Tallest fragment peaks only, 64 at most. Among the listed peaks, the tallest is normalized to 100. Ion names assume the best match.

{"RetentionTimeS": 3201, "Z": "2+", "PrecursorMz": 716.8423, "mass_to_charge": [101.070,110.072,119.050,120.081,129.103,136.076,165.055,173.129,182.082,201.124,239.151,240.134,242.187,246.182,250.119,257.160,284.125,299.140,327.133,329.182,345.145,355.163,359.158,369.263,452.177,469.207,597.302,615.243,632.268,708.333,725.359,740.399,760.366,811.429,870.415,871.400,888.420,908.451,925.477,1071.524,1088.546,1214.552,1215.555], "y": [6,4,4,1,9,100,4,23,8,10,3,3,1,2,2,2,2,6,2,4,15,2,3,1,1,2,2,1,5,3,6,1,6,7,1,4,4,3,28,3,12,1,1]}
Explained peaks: y1 +Y = 182.082; y2 +Y = 345.145; b2 +TV = 201.124; b3 +Q = 329.182; b7 = 740.399; b8 +A = 811.429; b9 +N = 925.477; b10 +Y = 1088.546; y2-H2O = 327.133; y10-H2O = 1214.552; b9-NH3 = 908.451; a2 = 173.129; parent-NH3 2+ = 708.333; internal QK = 257.160; internal PDA = 284.125; internal PDAA = 355.163; internal PDAAN = 469.207; internal PDAANY = 632.268; imm. Q = 101.070; imm. Y = 136.076; y10-H2O isotope = 1215.555
What it could be:
1. TVQKPDAANYYY [99%]
Modifications: none | Theoretical neutral mass: 1431.6670 Da | Precursor error: +2.1 ppm | Protein match: Anillin (ANLN, Q9NQW6) | Residues: 821-832 | Residues the ladder does not order: T1-V2, K4-A7

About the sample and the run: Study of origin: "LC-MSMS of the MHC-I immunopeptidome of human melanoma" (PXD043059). Source species: Homo sapiens. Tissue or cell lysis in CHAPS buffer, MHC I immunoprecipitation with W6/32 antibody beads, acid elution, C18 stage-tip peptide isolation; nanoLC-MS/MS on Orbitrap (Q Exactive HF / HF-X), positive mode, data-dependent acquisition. Sample conditions: extract: MHC class I immunoprecipitated peptides. Take into account that no protease digestion was applied to these peptides.